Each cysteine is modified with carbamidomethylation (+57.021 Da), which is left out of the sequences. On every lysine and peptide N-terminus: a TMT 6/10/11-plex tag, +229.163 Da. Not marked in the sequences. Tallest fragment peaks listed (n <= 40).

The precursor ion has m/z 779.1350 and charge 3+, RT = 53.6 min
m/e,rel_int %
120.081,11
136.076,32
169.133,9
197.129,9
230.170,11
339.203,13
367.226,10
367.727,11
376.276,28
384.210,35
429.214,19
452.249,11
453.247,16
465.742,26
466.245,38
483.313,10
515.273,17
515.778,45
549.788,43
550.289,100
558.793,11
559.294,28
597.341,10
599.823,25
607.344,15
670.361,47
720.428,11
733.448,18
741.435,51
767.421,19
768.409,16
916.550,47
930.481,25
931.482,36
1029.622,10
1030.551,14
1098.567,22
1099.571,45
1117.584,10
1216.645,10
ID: VSPEVPLQNILPVICAK
Est. probability: 90%
Formula: C101[13C]8H185N23[15N]2O28S; Calculated monoisotopic mass: 2334.3751 Da; Error: +3.5 ppm; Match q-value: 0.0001; Order not shown by the fragments: V1-V5, P6-L11, P12-V13, C15-A16
Fragment matches: b5 at 741.435 | y6 at 916.550 | y1 at 376.276 | y3 at 607.344 | tag ion at 230.170 | y4 at 720.428

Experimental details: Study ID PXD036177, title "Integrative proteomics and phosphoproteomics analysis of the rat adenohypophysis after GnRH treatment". The sample analysed here came from Rattus norvegicus. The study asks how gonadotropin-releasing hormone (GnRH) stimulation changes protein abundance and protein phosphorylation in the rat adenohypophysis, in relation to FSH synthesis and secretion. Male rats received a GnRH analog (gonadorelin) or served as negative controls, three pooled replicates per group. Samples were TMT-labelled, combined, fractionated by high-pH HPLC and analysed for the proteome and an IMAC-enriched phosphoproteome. Sample details: material: adenohypophysis; multiplexed conditions: negative control and GnRH (gonadorelin) treated. The digestion used trypsin. Acquired on Q Exactive HF with HCD.